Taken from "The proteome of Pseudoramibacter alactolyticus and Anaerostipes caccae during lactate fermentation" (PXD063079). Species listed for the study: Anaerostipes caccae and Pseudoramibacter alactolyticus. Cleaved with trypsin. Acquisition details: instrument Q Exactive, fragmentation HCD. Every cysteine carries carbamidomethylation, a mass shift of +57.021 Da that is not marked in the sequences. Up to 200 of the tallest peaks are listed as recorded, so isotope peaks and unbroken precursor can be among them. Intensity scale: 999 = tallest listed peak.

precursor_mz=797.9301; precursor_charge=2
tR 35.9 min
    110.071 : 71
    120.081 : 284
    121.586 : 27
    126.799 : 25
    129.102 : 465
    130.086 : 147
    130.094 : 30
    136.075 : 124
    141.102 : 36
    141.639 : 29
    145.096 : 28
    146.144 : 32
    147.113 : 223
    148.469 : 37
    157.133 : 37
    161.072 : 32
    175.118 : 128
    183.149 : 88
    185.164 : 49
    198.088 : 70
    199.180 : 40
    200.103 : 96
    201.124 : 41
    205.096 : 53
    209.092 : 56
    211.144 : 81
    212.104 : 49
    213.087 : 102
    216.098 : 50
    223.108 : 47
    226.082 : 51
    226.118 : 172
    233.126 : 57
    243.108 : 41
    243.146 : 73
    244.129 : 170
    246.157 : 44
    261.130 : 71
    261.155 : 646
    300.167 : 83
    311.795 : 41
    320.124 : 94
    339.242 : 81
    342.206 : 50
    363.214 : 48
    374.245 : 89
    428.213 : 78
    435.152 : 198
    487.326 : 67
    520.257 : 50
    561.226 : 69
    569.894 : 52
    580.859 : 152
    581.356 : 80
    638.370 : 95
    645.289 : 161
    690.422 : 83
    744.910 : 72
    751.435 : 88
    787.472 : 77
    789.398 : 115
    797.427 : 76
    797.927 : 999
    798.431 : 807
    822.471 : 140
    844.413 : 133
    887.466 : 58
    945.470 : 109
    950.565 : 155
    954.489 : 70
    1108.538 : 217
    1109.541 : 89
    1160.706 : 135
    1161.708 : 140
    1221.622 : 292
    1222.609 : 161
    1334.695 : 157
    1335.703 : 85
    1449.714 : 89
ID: FGDDPIKATYLINK
Estimated probability: 0.99
Could also be: none
Mods: none
Share of listed intensity explained: 72%
Bond coverage: 11 of 13
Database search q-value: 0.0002
Protein: Pyruvate:ferredoxin oxidoreductase (nifJ, B0MBA7)
Taxon: Anaerostipes caccae
Order not fixed by the main ion series: F1-G2, P5-I6
Peak assignments: 147.113 [y1]; 261.155 [y2]; 374.245 [y3]; 487.326 [y4]; 751.435 [y6]; 822.471 [y7]; 950.565 [y8]; 1160.706 [y10]; 580.859 [y10 2+]; 638.370 [y11 2+]; 205.096 [b2]; 320.124 [b3]; 435.152 [b4]; 645.289 [b6]; 844.413 [b8]; 945.470 [b9]; 1108.538 [b10]; 1221.622 [b11]; 1334.695 [b12]; 129.102 [y1-H2O]; 130.086 [y1-NH3]; 243.146 [y2-H2O]; 244.129 [y2-NH3]; 797.927 [parent 2+]; 183.149 [internal PI-CO]; 211.144 [internal PI]; 213.087 [internal DP]; 339.242 [internal PIK]; 120.081 [imm F]; 136.075 [imm Y]; 581.356 [y10 2+ isotope]; 798.431 [parent 2+ isotope]; 1109.541 [b10 isotope]; 1161.708 [y10 isotope]; 1335.703 [b12 isotope]